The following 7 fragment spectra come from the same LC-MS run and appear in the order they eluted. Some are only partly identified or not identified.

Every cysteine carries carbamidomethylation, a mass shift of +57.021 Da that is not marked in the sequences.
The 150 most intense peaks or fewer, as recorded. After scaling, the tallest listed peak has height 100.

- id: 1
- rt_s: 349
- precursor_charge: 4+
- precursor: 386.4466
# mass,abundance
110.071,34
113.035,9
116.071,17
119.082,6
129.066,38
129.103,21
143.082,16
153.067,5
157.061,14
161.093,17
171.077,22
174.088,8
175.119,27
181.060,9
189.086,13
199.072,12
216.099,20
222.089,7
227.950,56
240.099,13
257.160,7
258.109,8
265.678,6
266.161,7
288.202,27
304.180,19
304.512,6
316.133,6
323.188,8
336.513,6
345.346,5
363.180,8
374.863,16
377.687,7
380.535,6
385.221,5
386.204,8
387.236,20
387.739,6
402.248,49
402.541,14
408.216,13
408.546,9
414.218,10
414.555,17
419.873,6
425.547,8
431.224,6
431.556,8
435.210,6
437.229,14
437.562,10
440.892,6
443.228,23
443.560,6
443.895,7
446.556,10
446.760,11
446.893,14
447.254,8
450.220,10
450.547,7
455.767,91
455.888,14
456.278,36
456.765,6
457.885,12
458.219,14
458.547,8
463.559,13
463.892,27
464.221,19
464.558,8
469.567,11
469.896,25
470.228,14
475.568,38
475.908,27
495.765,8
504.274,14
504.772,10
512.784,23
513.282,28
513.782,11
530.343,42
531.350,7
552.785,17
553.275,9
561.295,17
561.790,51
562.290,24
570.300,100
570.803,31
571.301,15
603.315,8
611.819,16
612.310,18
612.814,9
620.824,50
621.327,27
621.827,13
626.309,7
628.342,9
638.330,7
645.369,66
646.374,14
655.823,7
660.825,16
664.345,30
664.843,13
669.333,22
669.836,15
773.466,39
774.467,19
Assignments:
- y1, 175.12
- y2, 288.20
- y3, 402.25
- y4, 530.34
- y4++, 265.68
- y5, 645.37
- y5++, 323.19
- y6, 773.47
- y7++, 455.77
- y7+++, 304.18
- y8++, 512.78
- y9++, 570.30
- y9+++, 380.54
- y10++, 620.82
- y10+++, 414.22
- y11++, 664.35
- y11+++, 443.23
- b2, 216.10
- y4-NH3++, 257.16
- y5-NH3, 628.34
- y7-H2O++, 446.76
- y7-NH3++, 447.25
- y8-NH3++, 504.27
- y9-H2O++, 561.30
- y9-NH3++, 561.79
- y10-H2O++, 611.82
- y10-NH3++, 612.31
- y11-NH3++, 655.82
- b2-NH3, 199.07
- int. ST-CO, 161.09
- int. ST-H2O, 171.08
- int. ST, 189.09
- int. HK, 266.16
- Imm-H, 110.07
- y7+++ iso1, 304.51
- y11+++ iso1, 443.56
- y11+++ iso2, 443.90
- y8-NH3++ iso1, 504.77
- y8++ iso1, 513.28
- y8++ iso2, 513.78
- y4 iso1, 531.35
- y9-NH3++ iso1, 562.29
- y9++ iso1, 570.80
- y9++ iso2, 571.30
- y10-NH3++ iso1, 612.81
- y10++ iso1, 621.33
- y10++ iso2, 621.83
- y5 iso1, 646.37
- y11++ iso1, 664.84
- y6 iso1, 774.47
Match: TNSTN(deam)NHKDKNLR 0.50; TNSTNN(deam)HKDKNLR 0.50
Measured neutral mass: 1541.757 Da

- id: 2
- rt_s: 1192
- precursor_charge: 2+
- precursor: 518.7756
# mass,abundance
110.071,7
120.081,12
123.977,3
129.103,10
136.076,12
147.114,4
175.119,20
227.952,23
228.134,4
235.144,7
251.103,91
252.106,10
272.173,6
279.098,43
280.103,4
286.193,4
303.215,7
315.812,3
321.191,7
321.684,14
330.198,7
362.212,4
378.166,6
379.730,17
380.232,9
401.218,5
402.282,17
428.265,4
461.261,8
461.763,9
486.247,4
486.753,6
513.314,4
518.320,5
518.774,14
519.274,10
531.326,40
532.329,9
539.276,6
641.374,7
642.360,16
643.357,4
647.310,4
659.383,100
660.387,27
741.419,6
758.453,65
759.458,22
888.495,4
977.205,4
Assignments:
- y1, 175.12
- y2, 303.22
- y3, 402.28
- y4, 531.33
- y5, 659.38
- y5++, 330.20
- y6, 758.45
- y6++, 379.73
- y7++, 461.26
- b2, 279.10
- b3, 378.17
- y4-H2O, 513.31
- y5-H2O, 641.37
- y5-NH3, 642.36
- y5-H2O++, 321.19
- y5-NH3++, 321.68
- y6-NH3, 741.42
- a2, 251.10
- p++, 518.77
- int. VQ, 228.13
- Imm-Y, 136.08
- a2 iso1, 252.11
- b2 iso1, 280.10
- y6++ iso1, 380.23
- y7++ iso1, 461.76
- p++ iso1, 519.27
- y4 iso1, 532.33
- y5-NH3 iso1, 643.36
- y5 iso1, 660.39
- y6 iso1, 759.46
Match: DYVQEVKR 0.99
Precursor error: +1.7 ppm
Measured neutral mass: 1035.537 Da

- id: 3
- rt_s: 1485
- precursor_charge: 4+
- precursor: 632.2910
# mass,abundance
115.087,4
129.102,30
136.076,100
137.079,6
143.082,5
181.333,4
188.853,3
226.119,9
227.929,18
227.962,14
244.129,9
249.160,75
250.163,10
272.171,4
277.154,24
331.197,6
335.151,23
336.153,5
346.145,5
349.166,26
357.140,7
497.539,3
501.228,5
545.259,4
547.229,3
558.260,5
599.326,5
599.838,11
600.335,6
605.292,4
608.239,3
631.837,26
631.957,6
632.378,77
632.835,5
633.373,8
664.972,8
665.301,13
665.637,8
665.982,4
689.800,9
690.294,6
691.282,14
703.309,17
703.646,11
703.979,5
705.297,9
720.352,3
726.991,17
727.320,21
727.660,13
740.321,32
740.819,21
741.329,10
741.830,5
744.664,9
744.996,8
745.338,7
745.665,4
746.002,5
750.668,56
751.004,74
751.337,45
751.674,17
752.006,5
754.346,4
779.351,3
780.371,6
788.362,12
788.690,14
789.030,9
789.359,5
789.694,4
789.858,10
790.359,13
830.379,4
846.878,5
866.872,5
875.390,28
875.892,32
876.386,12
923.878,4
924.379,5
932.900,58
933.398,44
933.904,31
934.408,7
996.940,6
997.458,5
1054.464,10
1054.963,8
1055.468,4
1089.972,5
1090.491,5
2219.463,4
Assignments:
- y2, 335.15
- y6, 691.28
- y6++, 346.15
- y7, 790.36
- y9++, 545.26
- y11++, 689.80
- y12++, 740.32
- y13++, 789.86
- y14++, 846.88
- y15++, 875.39
- y16++, 932.90
- y17++, 996.94
- y17+++, 664.97
- y18++, 1054.46
- y18+++, 703.31
- y19++, 1089.97
- y19+++, 726.99
- y20+++, 750.67
- y21+++, 788.36
- b2, 277.15
- y15-NH3++, 866.87
- a2, 249.16
- int. AA-CO, 115.09
- int. AA, 143.08
- int. DK, 244.13
- int. PGSD, 357.14
- Imm-Y, 136.08
- Imm-Y iso1, 137.08
- a2 iso1, 250.16
- y2 iso1, 336.15
- y17+++ iso1, 665.30
- y17+++ iso2, 665.64
- y18+++ iso1, 703.65
- y18+++ iso2, 703.98
- y19+++ iso1, 727.32
- y19+++ iso2, 727.66
- y12++ iso1, 740.82
- y20+++ iso1, 751.00
- y20+++ iso2, 751.34
- y20+++ iso3, 751.67
- y21+++ iso1, 788.69
- y21+++ iso2, 789.03
- y21+++ iso3, 789.36
- y15++ iso1, 875.89
- y15++ iso2, 876.39
- y16++ iso1, 933.40
- y16++ iso2, 933.90
- y16++ iso3, 934.41
- y18++ iso1, 1054.96
- y18++ iso2, 1055.47
Match: YLAADKDGNVTCER(me)EVPGSDCR 0.55; YLAADKDGNVTCERE(me)VPGSDCR 0.30; another sequence or form 0.15
Measured neutral mass: 2525.135 Da

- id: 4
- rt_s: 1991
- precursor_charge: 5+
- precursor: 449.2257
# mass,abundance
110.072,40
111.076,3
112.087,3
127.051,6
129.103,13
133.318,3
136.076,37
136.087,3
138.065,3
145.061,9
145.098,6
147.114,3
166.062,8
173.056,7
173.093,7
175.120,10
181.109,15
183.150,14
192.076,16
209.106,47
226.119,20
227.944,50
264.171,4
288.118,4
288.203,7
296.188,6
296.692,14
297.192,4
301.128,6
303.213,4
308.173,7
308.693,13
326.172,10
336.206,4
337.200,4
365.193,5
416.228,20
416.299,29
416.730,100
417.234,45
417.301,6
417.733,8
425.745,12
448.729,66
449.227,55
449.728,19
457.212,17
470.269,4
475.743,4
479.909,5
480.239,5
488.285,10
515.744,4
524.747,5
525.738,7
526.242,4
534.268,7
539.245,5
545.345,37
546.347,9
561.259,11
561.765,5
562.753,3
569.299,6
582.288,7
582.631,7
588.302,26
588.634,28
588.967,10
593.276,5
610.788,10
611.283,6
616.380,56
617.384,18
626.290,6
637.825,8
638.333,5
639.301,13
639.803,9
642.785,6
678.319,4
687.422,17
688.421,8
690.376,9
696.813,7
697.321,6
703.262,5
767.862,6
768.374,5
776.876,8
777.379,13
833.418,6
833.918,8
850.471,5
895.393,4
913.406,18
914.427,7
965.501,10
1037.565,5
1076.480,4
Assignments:
- y1, 147.11
- y2, 303.21
- y3, 416.30
- y4, 545.35
- y5, 616.38
- y5++, 308.69
- y6, 687.42
- y7, 850.47
- y7++, 425.75
- y8, 965.50
- y10++, 569.30
- y11++, 637.83
- y12+++, 479.91
- y13++, 776.88
- y14++, 833.42
- y15+++, 588.30
- b2, 173.06
- b12++, 639.30
- b13++, 696.81
- y1-H2O, 129.10
- y4-H2O++, 264.17
- y7-H2O++, 416.73
- y13-H2O++, 767.86
- y13-NH3++, 768.37
- a2, 145.06
- p^5, 449.23
- int. TA-CO, 145.10
- int. TA, 173.09
- int. AH-CO, 181.11
- int. AH, 209.11
- int. TAD, 288.12
- int. YH, 301.13
- int. VAH, 308.17
- int. PID, 326.17
- int. GVAH, 365.19
- Imm-H, 110.07
- Imm-R-NH3, 112.09
- Imm-Y, 136.08
- Imm-H iso1, 111.08
- y7-H2O++ iso1, 417.23
- y3 iso1, 417.30
- y7-H2O++ iso2, 417.73
- y12+++ iso1, 480.24
- y4 iso1, 546.35
- y15+++ iso1, 588.63
- y15+++ iso2, 588.97
- y5 iso1, 617.38
- b12++ iso1, 639.80
- y6 iso1, 688.42
- b13++ iso1, 697.32
- y13++ iso1, 777.38
- y14++ iso1, 833.92
Match: N(deam)GVAHPIDYHTADYAAEIRK 0.98
Precursor error: +4.8 ppm
Measured neutral mass: 2241.092 Da

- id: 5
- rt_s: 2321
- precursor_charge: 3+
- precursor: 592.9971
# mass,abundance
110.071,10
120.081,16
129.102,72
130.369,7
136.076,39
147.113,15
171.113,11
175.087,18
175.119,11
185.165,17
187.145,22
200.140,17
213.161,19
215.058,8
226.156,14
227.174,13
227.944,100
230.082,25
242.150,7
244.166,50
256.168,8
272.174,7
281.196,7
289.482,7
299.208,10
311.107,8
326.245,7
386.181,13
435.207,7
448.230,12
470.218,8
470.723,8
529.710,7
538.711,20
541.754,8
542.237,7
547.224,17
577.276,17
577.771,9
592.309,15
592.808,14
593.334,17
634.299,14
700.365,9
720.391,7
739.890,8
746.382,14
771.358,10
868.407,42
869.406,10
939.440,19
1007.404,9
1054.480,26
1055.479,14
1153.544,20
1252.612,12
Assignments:
- y1, 175.12
- y3, 448.23
- y5, 634.30
- y6, 771.36
- y6++, 386.18
- y7, 868.41
- y8, 939.44
- y8++, 470.22
- y9, 1054.48
- y10, 1153.54
- y10++, 577.28
- y11, 1252.61
- y13++, 739.89
- b2, 200.14
- b3, 299.21
- b3-H2O, 281.20
- int. VLL, 326.25
- Imm-H, 110.07
- y8++ iso1, 470.72
- y7 iso1, 869.41
- y9 iso1, 1055.48
Match: AKVLLVVDAPHADW(ox)AR 0.75; another sequence or form 0.25
Measured neutral mass: 1775.969 Da

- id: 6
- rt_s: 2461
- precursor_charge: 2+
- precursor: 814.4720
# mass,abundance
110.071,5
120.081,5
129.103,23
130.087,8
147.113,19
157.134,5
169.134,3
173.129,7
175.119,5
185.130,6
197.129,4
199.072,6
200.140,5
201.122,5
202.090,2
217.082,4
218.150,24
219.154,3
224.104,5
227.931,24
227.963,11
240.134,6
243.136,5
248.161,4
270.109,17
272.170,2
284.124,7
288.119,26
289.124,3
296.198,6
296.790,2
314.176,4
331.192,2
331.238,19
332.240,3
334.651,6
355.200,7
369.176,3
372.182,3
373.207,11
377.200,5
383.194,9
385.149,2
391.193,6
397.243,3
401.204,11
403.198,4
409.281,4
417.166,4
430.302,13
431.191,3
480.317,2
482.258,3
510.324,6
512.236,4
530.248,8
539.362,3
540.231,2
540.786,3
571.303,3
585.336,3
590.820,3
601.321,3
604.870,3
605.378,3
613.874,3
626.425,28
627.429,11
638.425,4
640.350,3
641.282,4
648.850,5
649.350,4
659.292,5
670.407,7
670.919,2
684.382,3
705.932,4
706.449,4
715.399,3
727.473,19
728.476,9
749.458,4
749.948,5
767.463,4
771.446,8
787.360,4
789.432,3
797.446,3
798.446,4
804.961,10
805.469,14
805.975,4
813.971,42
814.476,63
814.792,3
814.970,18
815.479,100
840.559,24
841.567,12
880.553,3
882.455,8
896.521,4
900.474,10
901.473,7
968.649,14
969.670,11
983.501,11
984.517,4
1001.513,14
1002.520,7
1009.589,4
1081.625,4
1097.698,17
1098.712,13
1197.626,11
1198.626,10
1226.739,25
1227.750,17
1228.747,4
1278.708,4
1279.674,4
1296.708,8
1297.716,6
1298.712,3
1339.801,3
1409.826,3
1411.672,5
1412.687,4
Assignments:
- y1, 147.11
- y2, 218.15
- y3, 331.24
- y4, 430.30
- y6, 626.43
- y7, 727.47
- y8, 840.56
- y9, 968.65
- y10, 1097.70
- y11, 1226.74
- y11++, 613.87
- y12++, 670.41
- y13++, 705.93
- y14++, 749.46
- b2, 217.08
- b3, 288.12
- b4, 401.20
- b5, 530.25
- b6, 659.29
- b8, 900.47
- b9, 1001.51
- b11, 1197.63
- b12, 1296.71
- b12++, 648.85
- y1-H2O, 129.10
- y1-NH3, 130.09
- y2-H2O, 200.14
- y2-NH3, 201.12
- y11-H2O++, 604.87
- b2-H2O, 199.07
- b3-H2O, 270.11
- b4-H2O, 383.19
- b5-H2O, 512.24
- b6-H2O, 641.28
- b8-H2O, 882.46
- b9-H2O, 983.50
- b10-H2O++, 540.79
- b12-H2O, 1278.71
- b12-NH3, 1279.67
- b12-NH3++, 640.35
- a4, 373.21
- p-H2O++, 804.96
- p-NH3++, 805.47
- p++, 813.97
- int. AI-CO, 157.13
- int. PV-CO, 169.13
- int. AI, 185.13
- int. PV, 197.13
- int. IE, 243.14
- int. PVV, 296.20
- int. TPVV, 397.24
- int. PVVL, 409.28
- int. PVVLA, 480.32
- y2 iso1, 219.15
- b3 iso1, 289.12
- y3 iso1, 332.24
- y6 iso1, 627.43
- b12++ iso1, 649.35
- y7 iso1, 728.48
- p-NH3++ iso1, 805.98
- p++ iso1, 814.48
- p++ iso2, 814.97
- y8 iso1, 841.57
- b8 iso1, 901.47
- b9 iso1, 1002.52
- b11 iso1, 1198.63
- y11 iso1, 1227.75
- y11 iso2, 1228.75
- b12 iso1, 1297.72
- b12 iso2, 1298.71
Match: ESAIEEKLTPVVLAK at M+1 0.99
Measured neutral mass: 1626.929 Da (M+1 peak)

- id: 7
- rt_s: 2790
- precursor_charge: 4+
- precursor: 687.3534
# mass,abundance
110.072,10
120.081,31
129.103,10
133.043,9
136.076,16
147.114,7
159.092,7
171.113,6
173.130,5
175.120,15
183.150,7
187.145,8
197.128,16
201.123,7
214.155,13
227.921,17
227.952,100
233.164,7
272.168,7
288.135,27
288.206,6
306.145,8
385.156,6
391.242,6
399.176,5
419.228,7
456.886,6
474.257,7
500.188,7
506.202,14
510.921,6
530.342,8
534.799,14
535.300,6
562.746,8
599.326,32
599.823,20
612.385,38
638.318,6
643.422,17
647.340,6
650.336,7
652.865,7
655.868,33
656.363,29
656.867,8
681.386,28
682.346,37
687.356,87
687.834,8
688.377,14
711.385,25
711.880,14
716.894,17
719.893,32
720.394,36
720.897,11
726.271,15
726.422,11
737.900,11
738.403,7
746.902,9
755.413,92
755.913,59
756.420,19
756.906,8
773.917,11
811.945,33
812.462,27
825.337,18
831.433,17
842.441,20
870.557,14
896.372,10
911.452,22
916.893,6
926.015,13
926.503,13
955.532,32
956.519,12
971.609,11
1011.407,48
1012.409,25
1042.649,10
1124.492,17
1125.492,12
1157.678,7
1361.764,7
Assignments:
- y1, 175.12
- y9++, 534.80
- y10++, 599.33
- y11++, 655.87
- y12++, 719.89
- y13++, 755.41
- y14++, 811.95
- y16++, 926.02
- b6, 726.27
- b7, 825.34
- b8, 896.37
- b9, 1011.41
- b9++, 506.20
- b10, 1124.49
- b10++, 562.75
- y11-NH3++, 647.34
- y12-NH3++, 711.39
- y13-NH3++, 746.90
- p++++, 687.36
- Imm-H, 110.07
- y9++ iso1, 535.30
- y10++ iso1, 599.82
- y12++ iso1, 720.39
- y12++ iso2, 720.90
- y13++ iso1, 755.91
- y13++ iso2, 756.42
- b9 iso1, 1012.41
- b10 iso1, 1125.49
Match: SNHEEEVADLLAQIQ(deam)ASHITVERR 0.90
Precursor error: +5.9 ppm
Measured neutral mass: 2745.384 Da

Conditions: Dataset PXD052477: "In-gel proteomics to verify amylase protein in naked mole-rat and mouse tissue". The study's record names Mus musculus and Heterocephalus glaber. Tissue homogenized in RIPA, SDS-PAGE, gel bands (22-65 kDa) excised, reduced, alkylated, trypsin digested, StageTip cleanup; nanoLC C18 on Orbitrap Exploris 480 with FAIMS (-40/-60 V), DDA top 12. Sample details: extract: in-gel tryptic digest. Protein cleavage by trypsin. Instrument: Orbitrap Exploris 480; fragmentation: HCD.